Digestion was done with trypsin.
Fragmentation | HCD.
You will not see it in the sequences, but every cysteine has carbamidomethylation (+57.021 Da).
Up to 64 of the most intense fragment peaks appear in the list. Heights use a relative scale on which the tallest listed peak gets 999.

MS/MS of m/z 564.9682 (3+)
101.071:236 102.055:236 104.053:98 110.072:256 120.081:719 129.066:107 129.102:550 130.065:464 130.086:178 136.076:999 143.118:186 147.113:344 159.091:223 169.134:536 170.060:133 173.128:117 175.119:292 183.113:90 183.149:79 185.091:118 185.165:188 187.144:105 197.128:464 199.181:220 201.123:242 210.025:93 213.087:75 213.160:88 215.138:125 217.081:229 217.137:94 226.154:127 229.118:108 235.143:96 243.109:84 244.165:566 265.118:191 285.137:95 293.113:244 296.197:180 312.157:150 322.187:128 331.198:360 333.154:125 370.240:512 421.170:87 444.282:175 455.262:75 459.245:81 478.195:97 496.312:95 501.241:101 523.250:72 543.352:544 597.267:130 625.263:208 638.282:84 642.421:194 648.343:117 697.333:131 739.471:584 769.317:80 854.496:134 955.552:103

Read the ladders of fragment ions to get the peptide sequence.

The precursor has m/z 564.9682 and charge 3+, which gives a neutral mass of 1691.883 Da.

y series, read from the C-terminus, beginning at water plus a proton (19.018):
y1 147.113: +128.095 = K
y2 244.165: +97.052 = P
y3 331.198: +87.033 = S
y4 444.282: +113.084 = L/I
y5 543.352: +99.070 = V
y6 642.421: +99.069 = V
y7 739.471: +97.050 = P
y8 854.496: +115.025 = D
y9 955.552: +101.056 = T
Step from the last y ion to MH+: 737.34 = an unassigned stretch

From the N-terminus, the b series, with one proton (1.007) as its origin:
b2 293.113: +292.106 = maybe E + Y; order not shown
b3 421.170: +128.057 = Q
b4 478.195: +57.025 = G
b5 625.263: +147.068 = F

From b 625.263, y 955.552 and the neutral mass: 113.08 = L/I

Reading, N- to C-terminus: <292.106>QGFLTDPVVLSPK (unresolved stretches are given as masses). L = Leu or Ile.

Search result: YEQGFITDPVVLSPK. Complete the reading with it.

The gap of 292.106 is YE, calculated 292.106.
The whole peptide comes to 1691.877 Da, against 1691.883 measured.

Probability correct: 0.99
Fragment assignments: 136.076 -> Imm-Y, 120.081 -> Imm-F, 739.471 -> y7, 244.165 -> y2, 129.102 -> y1-H2O, 543.352 -> y5, 169.134 -> PV-CO internal, 370.240 -> y7²⁺, 197.128 -> PV internal, 331.198 -> y3, 147.113 -> y1, 293.113 -> b2, 201.123 -> LS internal, 102.055 -> Imm-E, 101.071 -> Imm-Q, 217.081 -> TD internal, 625.263 -> b5, 642.421 -> y6, 265.118 -> a2, 185.165 -> VL-CO internal, 296.197 -> PVV internal, 130.086 -> y1-NH3, 444.282 -> y4, 312.157 -> DPV internal, 854.496 -> y8, 597.267 -> a5, 226.154 -> y2-H2O, 333.154 -> QGF internal, 215.138 -> IT internal, 185.091 -> SP internal, 173.128 -> LS-CO internal, 187.144 -> IT-CO internal, 955.552 -> y9, 478.195 -> b4, 496.312 -> PVVLS internal, 183.113 -> LS-H2O internal, 213.160 -> VL internal, 421.170 -> b3, 213.087 -> DP internal